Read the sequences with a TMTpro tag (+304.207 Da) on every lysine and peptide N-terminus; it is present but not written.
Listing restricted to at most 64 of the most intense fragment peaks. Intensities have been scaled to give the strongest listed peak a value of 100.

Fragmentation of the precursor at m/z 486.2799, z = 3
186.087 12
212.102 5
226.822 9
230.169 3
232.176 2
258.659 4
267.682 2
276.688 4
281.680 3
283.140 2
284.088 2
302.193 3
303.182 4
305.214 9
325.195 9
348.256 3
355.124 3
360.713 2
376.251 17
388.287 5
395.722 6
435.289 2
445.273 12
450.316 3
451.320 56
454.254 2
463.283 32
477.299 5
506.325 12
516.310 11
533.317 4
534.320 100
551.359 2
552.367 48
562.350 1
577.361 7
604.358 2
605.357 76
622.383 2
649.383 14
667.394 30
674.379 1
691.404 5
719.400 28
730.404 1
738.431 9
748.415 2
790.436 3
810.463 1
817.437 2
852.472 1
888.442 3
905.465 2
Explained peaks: y1 at 451.320; y2 at 552.367; y2++ at 276.688; y3 at 667.394; y4 at 738.431; y5 at 852.472; b1 at 376.251; b2 at 463.283; b3 at 534.320; b4 at 605.357; b5 at 719.400; b6 at 790.436; b7 at 905.465; y2-H2O++ at 267.682; y3-H2O at 649.383; y3-H2O++ at 325.195; y4-H2O++ at 360.713; b2-H2O at 445.273; b3-H2O at 516.310; b7-NH3 at 888.442; a1 at 348.256; a2 at 435.289; a3 at 506.325; a4 at 577.361; a5 at 691.404; AN internal at 186.087; cleaved tag at 305.214
Suggested sequence: ASAANADTK
Conf.: 99%
PTMs: only the fixed ones
Monoisotopic mass: 1455.8179 Da
Precursor mass error: +0.0 ppm
Share of listed intensity explained: 87%
Cleavages seen: 8 of 8
Protein's organism: Bdellovibrio bacteriovorus
Order taken from the database: none

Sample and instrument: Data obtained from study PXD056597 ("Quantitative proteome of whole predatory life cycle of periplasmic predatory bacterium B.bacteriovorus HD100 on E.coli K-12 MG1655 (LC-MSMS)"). The sample under study is from Bdellovibrio bacteriovorus HD100. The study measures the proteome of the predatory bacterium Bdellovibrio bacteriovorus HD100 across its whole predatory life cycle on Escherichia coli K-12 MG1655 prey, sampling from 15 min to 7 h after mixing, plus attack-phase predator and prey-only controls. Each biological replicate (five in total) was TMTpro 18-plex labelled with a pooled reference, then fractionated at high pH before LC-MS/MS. Experimental condition: strain: HD100 and K-12 MG1655; material: cell pellet; genotype: wild type; medium: Ca/HEPES buffer. Proteins were proteolysed with trypsin. MS used: Orbitrap Fusion Lumos.